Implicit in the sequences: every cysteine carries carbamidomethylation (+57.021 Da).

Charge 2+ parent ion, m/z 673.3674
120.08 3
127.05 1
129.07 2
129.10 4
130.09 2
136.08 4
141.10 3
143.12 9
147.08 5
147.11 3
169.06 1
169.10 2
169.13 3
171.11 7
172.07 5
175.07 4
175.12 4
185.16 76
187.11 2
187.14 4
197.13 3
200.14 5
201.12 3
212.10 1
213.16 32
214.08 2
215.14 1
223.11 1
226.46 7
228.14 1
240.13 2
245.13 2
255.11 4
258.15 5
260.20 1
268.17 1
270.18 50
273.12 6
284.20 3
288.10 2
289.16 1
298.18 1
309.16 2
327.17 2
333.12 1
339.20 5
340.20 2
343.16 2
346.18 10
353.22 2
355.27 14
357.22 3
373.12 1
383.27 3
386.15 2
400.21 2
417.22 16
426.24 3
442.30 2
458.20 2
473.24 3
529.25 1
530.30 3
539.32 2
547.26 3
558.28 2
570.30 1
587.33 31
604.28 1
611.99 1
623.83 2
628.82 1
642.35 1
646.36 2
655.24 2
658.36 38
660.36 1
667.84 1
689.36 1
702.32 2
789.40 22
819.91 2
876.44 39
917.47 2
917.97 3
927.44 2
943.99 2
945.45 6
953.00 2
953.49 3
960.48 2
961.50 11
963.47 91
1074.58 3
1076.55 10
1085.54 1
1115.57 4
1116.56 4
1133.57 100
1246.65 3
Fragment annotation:
m/z 129.07: internal-AG
m/z 143.12: internal-IG-CO
m/z 147.08: internal-SS-CO
m/z 171.11: internal-IG
m/z 172.07: internal-GN
m/z 175.07: internal-SS
m/z 175.12: y(1)
m/z 185.16: a(2)
m/z 201.12: internal-LS
m/z 213.16: b(2)
m/z 240.13: internal-GLS-H2O
m/z 258.15: internal-GLS
m/z 270.18: b(3)
m/z 284.20: internal-IGL
m/z 289.16: y(2)
m/z 346.18: y(3)
m/z 355.27: a(4)
m/z 383.27: b(4)
m/z 417.22: y(4)
m/z 473.24: y(10)-H2O^2
m/z 530.30: y(5)
m/z 539.32: b(6)-H2O
m/z 558.28: y(12)-H2O^2
m/z 570.30: y(6)-NH3
m/z 587.33: y(6)
m/z 623.83: y(13)^2
m/z 658.36: y(7)
m/z 789.40: y(8)
m/z 876.44: y(9)
m/z 945.45: y(10)-H2O
m/z 963.47: y(10)
m/z 1076.55: y(11)
m/z 1115.57: y(12)-H2O
m/z 1116.56: y(12)-H2O 13C
m/z 1133.57: y(12)
m/z 1246.65: y(13)
Leading candidate: VIGLSSMAGIAGNR
Posterior probability: 99%
Modifications: none | Theoretical neutral mass: 1344.7184 Da | Measured neutral mass: 1344.720 Da | Stretches of unproven order: none

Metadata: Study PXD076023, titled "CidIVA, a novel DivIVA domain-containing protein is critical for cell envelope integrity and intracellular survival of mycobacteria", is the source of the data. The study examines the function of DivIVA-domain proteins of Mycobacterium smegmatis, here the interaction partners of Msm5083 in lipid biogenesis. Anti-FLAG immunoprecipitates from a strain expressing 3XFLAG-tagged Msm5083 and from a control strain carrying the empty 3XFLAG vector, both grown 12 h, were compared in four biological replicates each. Conditions of this sample: organism: Mycobacterium smegmatis; material: cell lysate immunoprecipitate; treatment: anti-FLAG pull-down; time: 12 h growth. The digest was prepared with trypsin. Acquisition: HCD on orbitrap.